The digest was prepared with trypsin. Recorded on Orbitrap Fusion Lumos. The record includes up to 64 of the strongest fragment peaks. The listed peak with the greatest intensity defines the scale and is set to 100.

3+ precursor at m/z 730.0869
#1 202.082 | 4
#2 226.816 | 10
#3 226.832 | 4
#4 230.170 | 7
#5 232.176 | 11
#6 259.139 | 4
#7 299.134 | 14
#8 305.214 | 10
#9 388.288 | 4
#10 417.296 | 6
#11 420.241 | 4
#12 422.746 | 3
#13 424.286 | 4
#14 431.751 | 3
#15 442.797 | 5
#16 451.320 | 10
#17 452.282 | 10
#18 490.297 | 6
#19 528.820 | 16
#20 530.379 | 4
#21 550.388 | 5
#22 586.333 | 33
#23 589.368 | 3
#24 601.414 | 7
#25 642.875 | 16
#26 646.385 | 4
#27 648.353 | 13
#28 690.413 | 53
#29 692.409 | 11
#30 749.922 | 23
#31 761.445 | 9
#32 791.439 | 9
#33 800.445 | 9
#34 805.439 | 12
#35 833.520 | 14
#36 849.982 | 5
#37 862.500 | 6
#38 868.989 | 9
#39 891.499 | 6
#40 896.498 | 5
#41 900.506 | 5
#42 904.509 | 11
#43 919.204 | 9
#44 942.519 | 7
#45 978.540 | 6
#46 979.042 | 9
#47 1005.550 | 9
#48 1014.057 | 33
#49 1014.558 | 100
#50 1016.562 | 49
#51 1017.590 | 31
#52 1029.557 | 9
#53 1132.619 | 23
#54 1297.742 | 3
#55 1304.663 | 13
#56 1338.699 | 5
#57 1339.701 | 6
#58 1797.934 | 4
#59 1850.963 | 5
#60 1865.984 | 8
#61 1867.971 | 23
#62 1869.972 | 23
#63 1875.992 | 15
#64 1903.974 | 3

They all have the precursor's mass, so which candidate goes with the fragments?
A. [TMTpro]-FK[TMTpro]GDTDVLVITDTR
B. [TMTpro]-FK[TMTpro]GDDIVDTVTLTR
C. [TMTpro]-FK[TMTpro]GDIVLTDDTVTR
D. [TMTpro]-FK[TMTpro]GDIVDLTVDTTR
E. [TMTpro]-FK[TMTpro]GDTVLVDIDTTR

B, namely [TMTpro]-FK[TMTpro]GDDIVDTVTLTR. Totals of matched b and y ions: 6 for A, 19 for B, 6 for C, 8 for D and 6 for E.

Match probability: 0.99
Marked peaks: 490.30 -> y4, 589.37 -> y5, 690.41 -> y6, 805.44 -> y7, 904.51 -> y8, 1017.59 -> y9, 1132.62 -> y10, 1304.66 -> y12, 868.99 -> y13++, 452.28 -> b1, 442.80 -> b2++, 528.82 -> b4++, 586.33 -> b5++, 642.88 -> b6++, 692.41 -> b7++, 749.92 -> b8++, 800.45 -> b9++, 849.98 -> b10++, 900.51 -> b11++, 259.14 -> y2-NH3, 791.44 -> b9-H2O++, 891.50 -> b11-H2O++, 424.29 -> a1, 305.21 -> whole tag